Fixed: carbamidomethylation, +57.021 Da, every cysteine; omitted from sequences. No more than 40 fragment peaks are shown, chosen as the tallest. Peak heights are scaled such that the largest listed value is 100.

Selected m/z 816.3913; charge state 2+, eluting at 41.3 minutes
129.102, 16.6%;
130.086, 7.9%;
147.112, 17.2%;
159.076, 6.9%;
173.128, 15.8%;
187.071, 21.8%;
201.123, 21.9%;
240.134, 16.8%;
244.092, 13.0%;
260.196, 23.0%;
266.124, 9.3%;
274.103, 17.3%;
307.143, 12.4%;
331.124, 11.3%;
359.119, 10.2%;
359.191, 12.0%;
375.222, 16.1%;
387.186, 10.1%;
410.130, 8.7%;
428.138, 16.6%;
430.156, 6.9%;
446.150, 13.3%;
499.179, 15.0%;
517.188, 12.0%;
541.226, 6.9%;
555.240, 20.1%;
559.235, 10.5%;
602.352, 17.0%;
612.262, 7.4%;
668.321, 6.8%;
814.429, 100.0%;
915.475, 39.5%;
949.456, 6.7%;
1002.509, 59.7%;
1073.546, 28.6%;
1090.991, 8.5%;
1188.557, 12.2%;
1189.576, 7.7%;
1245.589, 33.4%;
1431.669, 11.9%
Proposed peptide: ISGEGDASTPDNLDLK, probability 99%
Molecular formula: C67H110N18O29
Mass error: -0.3 ppm
Observed mass: 1630.768 Da
Peaks accounted for:
147.112  y1
260.196  y2
375.222  y3
602.352  y5
814.429  y7
915.475  y8
1002.509  y9
1073.546  y10
1245.589  y12
1431.669  y14
201.123  b2
387.186  b4
559.235  b6
129.102  y1-H2O
130.086  y1-NH3
240.134  b3-H2O
541.226  b6-H2O
612.262  b7-H2O
173.128  a2
359.191  a4
159.076  int(AS)
187.071  int(GE)
244.092  int(GEG)
274.103  int(SGE)
331.124  int(SGEG)
359.119  int(GEGD)
555.240  int(PDNLD)
668.321  int(PDNLDL)

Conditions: This one is from Homo sapiens. Conditions of this sample: strain: K562; treatment: none (nuclear proteome); extract: nuclear extract, FASP digest; method: label-free, SAX fractionation; fraction: SAX pH 3. Precursor fragmentation: HCD.